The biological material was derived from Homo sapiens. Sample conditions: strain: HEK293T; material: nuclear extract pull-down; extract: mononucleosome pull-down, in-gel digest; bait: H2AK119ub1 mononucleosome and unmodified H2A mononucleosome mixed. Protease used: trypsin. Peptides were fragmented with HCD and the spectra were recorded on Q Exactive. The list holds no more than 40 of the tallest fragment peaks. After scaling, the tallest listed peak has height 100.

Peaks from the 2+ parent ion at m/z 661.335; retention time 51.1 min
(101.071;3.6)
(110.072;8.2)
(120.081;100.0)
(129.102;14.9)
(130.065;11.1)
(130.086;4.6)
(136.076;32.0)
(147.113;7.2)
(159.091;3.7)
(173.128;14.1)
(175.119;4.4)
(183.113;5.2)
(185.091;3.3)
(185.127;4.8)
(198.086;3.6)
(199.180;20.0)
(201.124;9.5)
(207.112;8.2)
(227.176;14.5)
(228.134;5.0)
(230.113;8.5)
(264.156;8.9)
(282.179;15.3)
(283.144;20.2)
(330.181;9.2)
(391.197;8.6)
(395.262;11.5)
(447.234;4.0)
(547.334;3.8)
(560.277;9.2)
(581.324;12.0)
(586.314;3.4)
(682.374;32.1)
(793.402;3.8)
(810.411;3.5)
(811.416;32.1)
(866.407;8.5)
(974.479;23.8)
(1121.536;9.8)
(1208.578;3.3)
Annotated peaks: {"120.081": "imm F", "136.076": "imm Y", "173.128": "a2", "183.113": "b2-H2O", "185.127": "y1", "201.124": "b2", "282.179": "y2", "330.181": "b3-H2O", "395.262": "y3", "581.324": "y5", "682.374": "y6", "793.402": "y7-H2O", "811.416": "y7", "974.479": "y8", "1121.536": "y9", "1208.578": "y10"}
First choice: LSFYETGEIPR[Label:13C(6)15N(4)]
Reliability: high, 99%
Mods: a heavy SILAC label on R11
Molecular formula: C54[13C]6H90N10[15N]4O19
Theoretical neutral mass: 1320.6589 Da
Cleavages seen: 9 of 10
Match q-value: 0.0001
Protein match: Nucleolar protein 56 (NOP56, O00567)
Protein's organism: Homo sapiens
Residues whose order the peaks leave open: G7-E8